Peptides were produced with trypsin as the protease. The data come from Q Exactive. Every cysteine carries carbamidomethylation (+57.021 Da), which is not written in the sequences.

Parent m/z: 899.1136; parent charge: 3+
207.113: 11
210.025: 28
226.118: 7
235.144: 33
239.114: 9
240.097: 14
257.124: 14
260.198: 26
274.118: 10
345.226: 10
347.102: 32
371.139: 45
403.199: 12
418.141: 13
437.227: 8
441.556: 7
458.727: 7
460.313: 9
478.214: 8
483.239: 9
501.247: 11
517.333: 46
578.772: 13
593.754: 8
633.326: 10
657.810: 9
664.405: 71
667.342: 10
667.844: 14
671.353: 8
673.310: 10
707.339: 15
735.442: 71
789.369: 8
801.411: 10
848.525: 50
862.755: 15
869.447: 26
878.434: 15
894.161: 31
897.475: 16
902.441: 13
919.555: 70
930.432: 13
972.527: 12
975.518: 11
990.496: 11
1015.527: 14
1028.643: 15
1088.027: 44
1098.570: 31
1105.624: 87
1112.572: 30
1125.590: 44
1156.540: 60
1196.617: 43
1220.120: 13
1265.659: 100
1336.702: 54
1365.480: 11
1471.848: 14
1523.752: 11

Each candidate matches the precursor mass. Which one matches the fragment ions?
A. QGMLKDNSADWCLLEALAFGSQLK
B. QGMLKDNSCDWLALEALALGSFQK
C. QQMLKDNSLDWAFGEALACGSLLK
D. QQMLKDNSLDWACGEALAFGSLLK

QQMLKDNSLDWACGEALAFGSLLK, choice D.

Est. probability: 99%
Peak identities:
239.114: b2-H2O
240.097: b2-NH3
257.124: b2
260.198: y2
347.102: internal CGE
371.139: b3-NH3
418.141: internal ACGE
460.313: y4
483.239: b4-H2O
501.247: b4
517.333: y5
578.772: b10-NH3^2+
633.326: y12^2+
664.405: y6
707.339: b12-NH3^2+
735.442: y7
848.525: y8
919.555: y9
1105.624: y11
1156.540: b10-NH3
1220.120: y22^2+
1265.659: y12
1336.702: y13